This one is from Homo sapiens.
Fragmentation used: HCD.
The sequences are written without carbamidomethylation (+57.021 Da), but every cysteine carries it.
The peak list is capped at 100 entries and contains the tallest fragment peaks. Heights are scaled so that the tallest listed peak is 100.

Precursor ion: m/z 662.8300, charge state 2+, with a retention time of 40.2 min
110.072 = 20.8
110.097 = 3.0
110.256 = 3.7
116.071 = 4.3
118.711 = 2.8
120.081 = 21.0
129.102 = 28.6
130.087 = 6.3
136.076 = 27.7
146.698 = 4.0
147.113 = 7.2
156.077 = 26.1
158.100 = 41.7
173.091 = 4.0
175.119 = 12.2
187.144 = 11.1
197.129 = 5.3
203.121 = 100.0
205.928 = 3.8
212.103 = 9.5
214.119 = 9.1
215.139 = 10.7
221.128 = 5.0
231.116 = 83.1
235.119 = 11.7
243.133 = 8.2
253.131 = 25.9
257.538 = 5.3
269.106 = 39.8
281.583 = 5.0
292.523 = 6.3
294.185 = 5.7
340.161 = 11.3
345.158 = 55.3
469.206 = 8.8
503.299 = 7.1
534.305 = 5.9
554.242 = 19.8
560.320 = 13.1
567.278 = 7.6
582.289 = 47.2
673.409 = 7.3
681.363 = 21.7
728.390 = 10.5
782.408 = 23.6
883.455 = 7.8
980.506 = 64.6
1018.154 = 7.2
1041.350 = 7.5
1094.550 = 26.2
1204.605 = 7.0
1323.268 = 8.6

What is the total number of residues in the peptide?
Its length is 12 residues.

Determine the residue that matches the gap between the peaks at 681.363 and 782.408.
The spacing of 101.045 matches threonine (T), whose residue mass is 101.048.

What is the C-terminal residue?
Histidine (H).

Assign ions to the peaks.
y1+	156.077
y2+	253.131
y3+	340.161
y4+	469.206
y5+	582.289
y6+	681.363
y7+	782.408
y8+	883.455
y9+	980.506
y10+	1094.550
b2+	231.116
b3+	345.158
y2-H2O+	235.119
a2+	203.121
NP internal	212.103
VN internal	214.119
LE-CO internal	215.139
LE internal	243.133
imm H	110.072

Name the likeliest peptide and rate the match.
MVNPTTVLESPH, 99%

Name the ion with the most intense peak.
m/z 203.121: a2+, the first 2 residues (MV), charge 1+, minus CO.

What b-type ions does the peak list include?
b2 and b3.

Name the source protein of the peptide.
E3 ubiquitin-protein ligase HUWE1 (HUWE1, Q7Z6Z7), residues 1209 to 1220.